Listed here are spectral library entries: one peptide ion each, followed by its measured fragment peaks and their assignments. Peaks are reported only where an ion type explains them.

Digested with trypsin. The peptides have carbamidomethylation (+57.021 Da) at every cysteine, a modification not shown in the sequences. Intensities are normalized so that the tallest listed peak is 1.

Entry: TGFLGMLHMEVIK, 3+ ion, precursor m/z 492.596
120.081,1.000 imm. F
177.101,0.222 internal GF-CO
129.102,0.200 y1-H2O
147.112,0.117 y1
205.097,0.104 internal GF
529.279,0.098 y9(2+)
1057.549,0.098 y9
619.345,0.090 y5
131.081,0.085 a2
159.076,0.082 b2
110.071,0.082 imm. H
130.086,0.082 y1-NH3
869.488,0.077 y7
756.405,0.067 y6
360.158,0.066 internal MEV
378.705,0.063 y6(2+)
306.144,0.062 b3
104.053,0.060 imm. M
260.195,0.059 y2
Estimated confidence: 99%

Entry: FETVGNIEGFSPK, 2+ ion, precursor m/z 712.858
948.476,1.000 y9
120.081,0.806 imm. F
277.118,0.777 b2
249.123,0.743 a2
1148.592,0.558 y11
360.155,0.469 b3-H2O
173.128,0.374 internal TV-CO
664.327,0.370 y6
331.197,0.367 y3
244.165,0.344 y2
535.287,0.312 y5
1047.543,0.305 y10
378.165,0.298 b3
201.123,0.179 internal TV
129.102,0.178 y1-H2O
777.414,0.168 y7
891.456,0.153 y8
147.113,0.125 y1
213.086,0.107 internal ET-H2O
130.086,0.090 y1-NH3
226.155,0.083 y2-H2O
334.139,0.081 internal EGF
102.055,0.076 imm. E
1131.571,0.062 y11-NH3
930.461,0.061 y9-H2O
235.107,0.058 internal FS
459.223,0.058 b4-H2O
231.097,0.057 internal ET
292.129,0.056 internal GFS
285.155,0.035 internal GNI
207.113,0.035 internal FS-CO
271.139,0.034 internal VGN
931.452,0.033 y9-NH3
243.133,0.032 internal IE
Estimated confidence: 99%

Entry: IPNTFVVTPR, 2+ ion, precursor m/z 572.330
933.513,1.000 y8
819.471,0.878 y7
718.423,0.723 y6
472.287,0.633 y4
212.103,0.598 internal PN
515.787,0.409 y9(2+)
313.150,0.407 internal PNT
1030.568,0.312 y9
506.782,0.302 y9-H2O(2+)
373.219,0.292 y3
272.171,0.234 y2
255.145,0.199 y2-NH3
183.149,0.184 a2
507.276,0.179 y9-NH3(2+)
916.494,0.162 y8-NH3
915.502,0.141 y8-H2O
184.108,0.117 internal PN-CO
211.144,0.117 b2
295.139,0.108 internal PNT-H2O
460.218,0.104 internal PNTF
175.119,0.078 y1
801.458,0.073 y7-H2O
559.286,0.072 internal PNTFV
216.097,0.072 internal NT
120.081,0.066 imm. F
356.192,0.065 y3-NH3
325.187,0.037 b3
458.255,0.037 y8-H2O(2+)
363.165,0.033 internal NTF
188.102,0.033 internal NT-CO
401.734,0.031 y7-H2O(2+)+i
401.234,0.031 y7-H2O(2+)
199.144,0.030 internal VV
Estimated confidence: 99%